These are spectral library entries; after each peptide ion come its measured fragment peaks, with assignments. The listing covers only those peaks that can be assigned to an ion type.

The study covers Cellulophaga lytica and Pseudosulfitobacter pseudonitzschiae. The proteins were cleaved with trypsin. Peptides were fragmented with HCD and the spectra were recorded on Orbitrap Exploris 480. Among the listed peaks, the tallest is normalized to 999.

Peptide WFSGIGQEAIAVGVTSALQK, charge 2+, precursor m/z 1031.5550
129.102 72 y1-H2O
159.092 216 imm. W
186.088 47 internal-GQ
257.162 54 y2-H2O
258.147 121 y2-NH3
275.171 119 y2
306.160 283 a2
334.155 224 b2
388.255 151 y3
405.216 58 internal-FSGI
421.185 107 b3
459.296 85 y4
460.199 112 b4-H2O
478.207 137 b4
563.299 279 a5
591.295 189 b5
647.374 330 y6
746.446 90 y7
758.365 59 b7-H2O
759.354 55 b7-NH3
776.379 79 b7
803.463 918 y8
864.982 60 y18++
887.416 59 b8-H2O
902.534 468 y9
905.409 98 b8
958.445 72 b9-H2O
973.569 999 y10
976.450 99 b9
1022.533 101 precursor-H2O++
1086.654 400 y11
1089.539 112 b10
1157.691 472 y12
1160.585 53 b11
1259.647 76 b12
1286.734 347 y13
1397.785 70 y14-NH3
1414.772 117 y14
1454.805 70 y15-NH3
1471.813 696 y15
1584.916 54 y16
1641.913 53 y17
1728.944 99 y18
Match probability: 0.99

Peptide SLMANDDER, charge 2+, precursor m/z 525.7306
104.053 290 imm. M
173.128 944 a2
175.090 94 internal-MA-CO
175.119 159 y1
183.113 152 b2-H2O
201.123 411 b2
203.086 47 internal-MA
304.163 251 y2
332.165 74 b3
419.189 76 y3
425.670 40 y7++
534.216 75 y4
631.234 50 y5-NH3
648.258 365 y5
719.293 857 y6
850.336 999 y7
Match probability: 0.99